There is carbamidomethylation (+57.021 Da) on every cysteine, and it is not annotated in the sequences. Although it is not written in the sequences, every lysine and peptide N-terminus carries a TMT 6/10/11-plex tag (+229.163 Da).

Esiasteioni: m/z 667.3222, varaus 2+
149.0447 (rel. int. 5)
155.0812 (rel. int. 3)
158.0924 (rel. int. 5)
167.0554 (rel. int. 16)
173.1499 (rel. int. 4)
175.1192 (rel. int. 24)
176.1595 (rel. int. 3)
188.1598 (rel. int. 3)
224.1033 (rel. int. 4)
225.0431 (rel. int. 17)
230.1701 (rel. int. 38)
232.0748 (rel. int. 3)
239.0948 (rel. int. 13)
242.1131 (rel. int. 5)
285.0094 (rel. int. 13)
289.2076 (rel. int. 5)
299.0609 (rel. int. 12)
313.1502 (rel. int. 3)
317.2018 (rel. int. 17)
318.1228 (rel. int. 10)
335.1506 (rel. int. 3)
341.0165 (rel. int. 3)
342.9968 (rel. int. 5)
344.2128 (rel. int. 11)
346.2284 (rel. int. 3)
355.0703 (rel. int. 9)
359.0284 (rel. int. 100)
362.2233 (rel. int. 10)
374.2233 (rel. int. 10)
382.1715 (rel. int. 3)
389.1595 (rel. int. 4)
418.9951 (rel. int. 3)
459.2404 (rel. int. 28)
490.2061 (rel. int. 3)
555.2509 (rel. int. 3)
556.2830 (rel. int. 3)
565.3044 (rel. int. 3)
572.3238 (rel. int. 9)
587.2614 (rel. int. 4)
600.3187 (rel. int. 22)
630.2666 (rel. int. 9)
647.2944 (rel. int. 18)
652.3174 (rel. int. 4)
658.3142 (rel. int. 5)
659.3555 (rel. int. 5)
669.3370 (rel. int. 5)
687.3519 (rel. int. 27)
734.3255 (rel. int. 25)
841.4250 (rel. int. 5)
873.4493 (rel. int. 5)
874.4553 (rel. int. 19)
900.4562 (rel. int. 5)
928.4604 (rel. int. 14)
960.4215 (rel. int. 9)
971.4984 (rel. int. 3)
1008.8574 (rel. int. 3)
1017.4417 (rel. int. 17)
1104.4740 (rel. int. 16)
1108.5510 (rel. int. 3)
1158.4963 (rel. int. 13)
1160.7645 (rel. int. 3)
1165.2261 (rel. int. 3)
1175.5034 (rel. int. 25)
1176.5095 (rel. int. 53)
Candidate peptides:
  SGPESPGSACR [99%]
Modifications: only the fixed ones; Precursor mass error: +0.3 ppm; Matched intensity: 41%; Bonds covered: 8 of 10; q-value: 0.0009; Protein's organism: Homo sapiens; Neutral mass: 1332.630 Da; Stretches of unproven order: P3-E4, P6-G7
Fragment ions: 158.09 -> y1-17; 175.12 -> y1; 224.10 -> internal SPG-18; 230.17 -> cleaved tag; 242.11 -> internal SPG; 289.21 -> a1; 313.15 -> internal PGSA; 317.20 -> b1; 318.12 -> y2-17; 335.15 -> y2; 346.23 -> a2; 374.22 -> b2; 389.16 -> y3-17; 572.32 -> a4; 600.32 -> b4; 630.27 -> y6-17; 647.29 -> y6; 658.31 -> prec-18^2; 659.36 -> a5; 669.34 -> b5-18; 687.35 -> b5; 734.33 -> y7; 841.43 -> b7; 928.46 -> b8; 960.42 -> y9; 1017.44 -> y10

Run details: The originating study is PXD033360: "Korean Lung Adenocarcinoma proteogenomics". Organism of origin: Homo sapiens. Sample conditions: material: lung tissue; clinical group: never-smoker lung adenocarcinoma without EGFR or ALK alteration; extract: tryptic peptides, high-pH reversed-phase fraction, global proteome; fraction: 12. The sample was digested using trypsin. Fragment spectra were generated by HCD and measured on Q Exactive.